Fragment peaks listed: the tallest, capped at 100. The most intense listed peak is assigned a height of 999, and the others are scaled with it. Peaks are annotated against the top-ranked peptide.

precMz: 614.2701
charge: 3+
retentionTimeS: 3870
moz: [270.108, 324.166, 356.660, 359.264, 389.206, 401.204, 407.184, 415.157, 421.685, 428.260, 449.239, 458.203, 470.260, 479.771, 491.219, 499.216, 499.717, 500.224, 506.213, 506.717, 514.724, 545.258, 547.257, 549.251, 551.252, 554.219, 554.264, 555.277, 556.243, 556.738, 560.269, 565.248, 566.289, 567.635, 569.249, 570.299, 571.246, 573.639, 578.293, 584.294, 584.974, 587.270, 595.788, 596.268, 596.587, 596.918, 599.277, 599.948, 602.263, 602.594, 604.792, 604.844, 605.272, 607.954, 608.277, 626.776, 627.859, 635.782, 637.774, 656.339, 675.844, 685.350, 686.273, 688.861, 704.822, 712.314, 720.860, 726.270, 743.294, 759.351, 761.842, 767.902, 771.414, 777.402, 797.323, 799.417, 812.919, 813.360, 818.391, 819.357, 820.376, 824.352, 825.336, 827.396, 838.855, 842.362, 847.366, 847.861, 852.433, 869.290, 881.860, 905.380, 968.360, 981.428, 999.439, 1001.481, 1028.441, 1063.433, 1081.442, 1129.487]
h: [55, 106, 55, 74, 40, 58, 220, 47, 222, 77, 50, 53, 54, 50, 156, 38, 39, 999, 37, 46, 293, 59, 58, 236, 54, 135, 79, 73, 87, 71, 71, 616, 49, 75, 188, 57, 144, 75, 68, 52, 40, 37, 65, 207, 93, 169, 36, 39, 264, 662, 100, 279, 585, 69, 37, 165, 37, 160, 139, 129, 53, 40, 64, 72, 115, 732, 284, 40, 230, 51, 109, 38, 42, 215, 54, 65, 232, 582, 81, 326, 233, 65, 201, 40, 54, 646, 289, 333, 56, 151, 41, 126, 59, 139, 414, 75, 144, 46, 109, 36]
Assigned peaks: 549.251 [y5] | 712.314 [y6 +Y] | 356.660 [y6^2+] | 813.360 [y7 +T] | 407.184 [y7^2+] | 999.439 [y8 +W] | 500.224 [y8^2+] | 635.782 [y11^2+ +DGV] | 415.157 [b4] | 571.246 [b6 +GV] | 686.273 [b7 +D] | 743.294 [b8 +G] | 842.362 [b9 +V] | 1028.441 [b10 +W] | 1129.487 [b11 +T] | 981.428 [y8-H2O] | 491.219 [y8-H2O^2+] | 626.776 [y11-H2O^2+] | 704.822 [y13-H2O^2+] | 761.842 [y14-H2O^2+] | 819.357 [y15-H2O^2+] | 554.219 [b6-NH3] | 726.270 [b8-NH3] | 824.352 [b9-H2O] | 825.336 [b9-NH3] | 458.203 [int(DGVW)]
Candidate: ANDNGVDGVWTYDDATK
Confidence in the match: high
Alternatives: n/a
Mods: none
Molecular formula: C78H113N21O31
Calculated monoisotopic mass: 1839.7911 Da
Error: -1.4 ppm
Share of listed intensity explained: 41%
Backbone bonds with an ion: 8 of 16
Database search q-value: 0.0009
Protein match: Immunoglobulin G-binding protein G (spg, P06654)
Protein's organism: Streptococcus sp.
Precursor neutral mass: 1839.788 Da

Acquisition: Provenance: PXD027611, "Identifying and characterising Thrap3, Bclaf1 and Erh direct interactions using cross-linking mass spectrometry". Organism of origin: Mus musculus. Sample details: strain: mouse embryonic stem cells; material: nuclear extract; treatment: DSSO cross-linking; extract: anti-ARID1A immunoprecipitation, high-pH reversed-phase fractionated. The peptides result from digestion with trypsin. MS/MS on Orbitrap Fusion Lumos, fragmentation by CID.